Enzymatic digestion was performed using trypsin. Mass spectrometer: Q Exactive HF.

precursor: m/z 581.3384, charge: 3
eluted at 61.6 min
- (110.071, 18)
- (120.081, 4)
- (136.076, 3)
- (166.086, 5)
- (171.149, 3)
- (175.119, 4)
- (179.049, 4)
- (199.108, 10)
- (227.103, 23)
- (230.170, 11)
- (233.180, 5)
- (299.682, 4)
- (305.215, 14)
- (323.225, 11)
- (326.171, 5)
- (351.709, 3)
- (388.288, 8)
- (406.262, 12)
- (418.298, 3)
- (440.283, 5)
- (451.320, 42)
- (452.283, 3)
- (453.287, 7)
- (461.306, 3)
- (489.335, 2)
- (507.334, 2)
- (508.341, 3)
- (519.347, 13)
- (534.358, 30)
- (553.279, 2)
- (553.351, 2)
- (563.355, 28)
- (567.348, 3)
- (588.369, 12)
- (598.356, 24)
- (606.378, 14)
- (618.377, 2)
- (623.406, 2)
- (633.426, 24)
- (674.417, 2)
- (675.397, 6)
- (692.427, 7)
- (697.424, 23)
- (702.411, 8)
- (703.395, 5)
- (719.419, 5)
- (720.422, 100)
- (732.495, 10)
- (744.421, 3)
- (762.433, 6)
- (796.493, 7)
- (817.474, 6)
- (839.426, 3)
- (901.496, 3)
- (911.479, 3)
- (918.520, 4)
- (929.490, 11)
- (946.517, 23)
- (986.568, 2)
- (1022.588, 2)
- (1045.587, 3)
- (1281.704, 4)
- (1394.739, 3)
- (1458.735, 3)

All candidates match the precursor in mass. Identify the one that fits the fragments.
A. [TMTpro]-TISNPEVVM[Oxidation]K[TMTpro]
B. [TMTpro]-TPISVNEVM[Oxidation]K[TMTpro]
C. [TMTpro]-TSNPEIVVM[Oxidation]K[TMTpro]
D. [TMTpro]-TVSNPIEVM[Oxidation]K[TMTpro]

A, sequence [TMTpro]-TISNPEVVM[Oxidation]K[TMTpro].

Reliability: confident
Peak annotations: 199.108 [internal-PE-28]; 227.103 [internal-PE]; 299.682 [y2^2]; 305.215 [tag ion]; 326.171 [internal-PEV]; 406.262 [b1]; 451.320 [y1]; 519.347 [b2]; 534.358 [y2-64]; 588.369 [b3-18]; 598.356 [y2]; 606.378 [b3]; 633.426 [y3-64]; 692.427 [a4]; 697.424 [y3]; 702.411 [b4-18]; 703.395 [b4-17]; 720.422 [b4]; 732.495 [y4-64]; 796.493 [y4]; 817.474 [b5]; 918.520 [a6]; 929.490 [b6-17]; 946.517 [b6]; 1022.588 [y6]; 1045.587 [b7]